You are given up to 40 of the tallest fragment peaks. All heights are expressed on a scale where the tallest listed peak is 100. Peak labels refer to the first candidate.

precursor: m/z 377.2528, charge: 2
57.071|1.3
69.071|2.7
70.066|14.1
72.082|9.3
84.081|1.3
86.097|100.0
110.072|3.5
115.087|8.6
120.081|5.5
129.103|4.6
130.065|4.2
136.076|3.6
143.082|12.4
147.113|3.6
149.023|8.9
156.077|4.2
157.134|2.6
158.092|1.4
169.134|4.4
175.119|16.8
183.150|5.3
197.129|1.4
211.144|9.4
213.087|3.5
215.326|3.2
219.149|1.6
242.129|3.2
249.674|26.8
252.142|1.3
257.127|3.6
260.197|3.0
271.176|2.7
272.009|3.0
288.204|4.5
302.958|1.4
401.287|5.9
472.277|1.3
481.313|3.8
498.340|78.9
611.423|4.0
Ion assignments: 70.066 imm. P, 86.097 imm. L/I, 115.087 a_2, 143.082 b_2, 158.092 y_1-NH3, 175.119 y_1, 183.150 int. IP-CO, 211.144 int. IP, 249.674 y_4^2, 271.176 y_2-NH3, 288.204 y_2, 401.287 y_3, 481.313 y_4-NH3, 498.340 y_4, 611.423 y_5
Sequences that fit:
  AAIPLLR (0.98)
Mods: none
Formula: C35H64N10O8
Calculated monoisotopic mass: 752.4909 Da
Matched intensity: 77%
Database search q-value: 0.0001
Observed mass: 752.491 Da
Order not shown by the fragments: none

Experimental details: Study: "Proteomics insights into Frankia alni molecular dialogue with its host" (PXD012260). This one is from Frankia alni ACN14a. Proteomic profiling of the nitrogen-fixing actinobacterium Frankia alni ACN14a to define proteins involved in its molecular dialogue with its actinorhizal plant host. Proteolytic enzyme: trypsin. The instrument was Q Exactive.